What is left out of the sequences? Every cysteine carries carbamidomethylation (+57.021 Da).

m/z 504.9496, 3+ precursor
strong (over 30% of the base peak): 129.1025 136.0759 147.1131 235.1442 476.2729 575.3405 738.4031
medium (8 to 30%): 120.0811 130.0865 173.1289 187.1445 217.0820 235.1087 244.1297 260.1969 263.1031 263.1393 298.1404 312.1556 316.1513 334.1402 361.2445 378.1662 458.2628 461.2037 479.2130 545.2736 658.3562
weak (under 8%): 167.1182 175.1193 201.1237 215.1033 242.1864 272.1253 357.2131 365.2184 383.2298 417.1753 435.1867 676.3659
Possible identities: {"IKDFATVYVDTIK": "99%"}
Molecular formula: C71H113N15O21; Precursor error: +2.3 ppm; Matched intensity: 89%; Bonds covered: 9 of 12; Observed mass: 1511.827 Da
Peak annotations: 136.0759 (Imm-Y); 129.1025 (y1-H2O); 235.1442 (internal-VY-CO); 147.1131 (y1); 575.3405 (y5); 476.2729 (y4); 738.4031 (y6); 120.0811 (Imm-F); 263.1393 (internal-VY); 361.2445 (y3); 130.0865 (y1-NH3); 260.1969 (y2); 173.1289 (internal-TV-CO); 235.1087 (internal-DF-CO); 316.1513 (internal-VDT); 479.2130 (internal-YVDT); 217.0820 (internal-DT); 263.1031 (internal-DF); 298.1404 (internal-VDT-H2O); 378.1662 (internal-YVD); 658.3562 (b6-H2O); 458.2628 (y4-H2O); 334.1402 (internal-DFA); 244.1297 (b4-NH3++); 357.2131 (b3); 201.1237 (internal-TV); 215.1033 (internal-VD); 242.1864 (b2); 435.1867 (internal-DFAT); 676.3659 (b6)

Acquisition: Proteins were digested with trypsin. The spectra come from Q Exactive, and fragmentation was by HCD.